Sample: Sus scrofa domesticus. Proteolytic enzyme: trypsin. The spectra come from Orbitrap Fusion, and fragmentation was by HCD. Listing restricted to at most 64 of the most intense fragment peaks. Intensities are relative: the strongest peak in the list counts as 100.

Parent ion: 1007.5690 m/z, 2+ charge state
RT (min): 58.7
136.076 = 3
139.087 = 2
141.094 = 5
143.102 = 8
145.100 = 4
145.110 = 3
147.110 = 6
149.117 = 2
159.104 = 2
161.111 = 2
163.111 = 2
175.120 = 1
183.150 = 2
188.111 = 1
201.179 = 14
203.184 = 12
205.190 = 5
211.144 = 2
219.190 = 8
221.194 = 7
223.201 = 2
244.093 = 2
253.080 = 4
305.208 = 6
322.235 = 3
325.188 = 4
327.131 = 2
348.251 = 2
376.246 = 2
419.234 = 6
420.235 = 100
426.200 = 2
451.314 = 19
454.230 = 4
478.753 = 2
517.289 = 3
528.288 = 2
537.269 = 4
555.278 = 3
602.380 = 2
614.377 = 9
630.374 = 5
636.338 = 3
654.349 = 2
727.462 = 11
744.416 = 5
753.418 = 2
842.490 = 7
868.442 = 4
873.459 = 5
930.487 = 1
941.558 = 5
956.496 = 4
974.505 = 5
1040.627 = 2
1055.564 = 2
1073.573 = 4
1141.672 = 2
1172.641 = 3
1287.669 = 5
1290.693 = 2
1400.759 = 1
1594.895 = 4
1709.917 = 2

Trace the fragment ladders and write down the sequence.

The uncharged mass of the precursor at m/z 1007.5690 (2+) is 2013.123 Da.

y series, C-terminal end first, starting from the mass of water plus a proton (19.018):
y1 451.314: +432.296 = K(+304.21)
y2 614.377: +163.063 = Y
y3 727.462: +113.085 = L/I
y4 842.490: +115.028 = D
y5 941.558: +99.068 = V
y6 1040.627: +99.069 = V
y7 1141.672: +101.045 = T
y(n) 1594.895: +453.223 = a gap (residues unknown)
From the last y ion to the whole peptide (MH+): 419.24 = D with the terminal +304.21

b ladder from the N-terminus, baseline proton = 1.007:
b1 420.235: +419.228 = D with the terminal +304.21
b2 517.289: +97.054 = P
b3 630.374: +113.085 = L/I
b4 744.416: +114.042 = N
b5 873.459: +129.043 = E
b6 974.505: +101.046 = T
b7 1073.573: +99.068 = V
b8 1172.641: +99.068 = V
b9 1287.669: +115.028 = D
b10 1400.759: +113.090 = L/I
Final b -> MH+ less water: 595.36 = perhaps K(+304.21) + Y (order unknown)

Match = (itraq8)-DPLNETVVDLYK(itraq8), mass (calc.) = 2013.124 Da. Caveat: nothing in these steps tells L from I.

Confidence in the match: 99%
Assignments:
136.076  immonium Y
183.150  internal-PL-CO
211.144  internal-PL
244.093  internal-NE
325.188  internal-PLN
420.235  b1
451.314  y1
454.230  internal-PLNE
517.289  b2
555.278  internal-PLNET
602.380  a3
614.377  y2
630.374  b3
727.462  y3
744.416  b4
842.490  y4
873.459  b5
941.558  y5
956.496  b6-H2O
974.505  b6
1040.627  y6
1055.564  b7-H2O
1073.573  b7
1141.672  y7
1172.641  b8
1287.669  b9
1400.759  b10
1594.895  y11